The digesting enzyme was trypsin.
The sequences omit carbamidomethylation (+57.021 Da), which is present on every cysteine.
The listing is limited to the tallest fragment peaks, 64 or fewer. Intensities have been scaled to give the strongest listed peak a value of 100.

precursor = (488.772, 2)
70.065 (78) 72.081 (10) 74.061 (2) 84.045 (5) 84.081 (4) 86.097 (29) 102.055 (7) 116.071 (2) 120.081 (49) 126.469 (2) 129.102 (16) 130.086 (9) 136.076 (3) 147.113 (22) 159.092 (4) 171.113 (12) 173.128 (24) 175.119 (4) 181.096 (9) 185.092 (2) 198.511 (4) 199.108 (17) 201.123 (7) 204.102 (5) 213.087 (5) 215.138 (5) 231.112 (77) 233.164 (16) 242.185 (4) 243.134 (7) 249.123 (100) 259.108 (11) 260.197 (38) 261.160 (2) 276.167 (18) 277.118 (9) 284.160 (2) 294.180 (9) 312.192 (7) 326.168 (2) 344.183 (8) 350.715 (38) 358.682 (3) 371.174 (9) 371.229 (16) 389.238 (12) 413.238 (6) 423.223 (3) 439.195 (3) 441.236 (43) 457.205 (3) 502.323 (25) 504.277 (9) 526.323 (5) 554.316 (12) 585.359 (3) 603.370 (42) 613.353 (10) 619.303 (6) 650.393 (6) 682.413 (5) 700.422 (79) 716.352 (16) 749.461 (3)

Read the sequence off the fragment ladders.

A neutral mass of 975.529 Da follows from the precursor at m/z 488.772 with charge 2+.

y ions: C-terminus first, starting mass water plus a proton (19.018):
y1 147.113: +128.095 = K
y2 260.197: +113.084 = L/I
y3 389.238: +129.041 = E
y4 502.323: +113.085 = L/I
y5 603.370: +101.047 = T
y6 700.422: +97.052 = P
Delta (MH+ - last y): 276.11 = a gap that could be E + F

These singly charged ions give only part of the sequence: [gap 276.11]PTLELK. Any L could be I.

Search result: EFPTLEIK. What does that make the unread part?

The gap of 276.11 is EF, calculated 276.111.
Its calculated mass is 975.528 Da, and the precursor gives 975.529.

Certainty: 99%
Annotation:
a2+ 249.123
y6+ 700.422
imm P 70.065
imm F 120.081
internal PTLE 441.236
y5+ 603.370
y6++ 350.715
y2+ 260.197
imm L/I 86.097
y4+ 502.323
y1+ 147.113
internal PT 199.108
y3-H2O+ 371.229
y1-H2O+ 129.102
internal PT-CO 171.113
y3+ 389.238
internal PTLEI 554.316
b2-H2O+ 259.108
b2+ 277.118
internal PT-H2O 181.096
y1-NH3+ 130.086
internal PTL-H2O 294.180
internal TLE 344.183
a1+ 102.055
internal PTL 312.192
internal LE 243.134
internal TL 215.138
y6-H2O+ 682.413
imm E-H2O 84.045
imm K-NH3 84.081
y2-H2O+ 242.185
b4-H2O+ 457.205
y5-H2O+ 585.359
imm T 74.061
internal TLE-H2O 326.168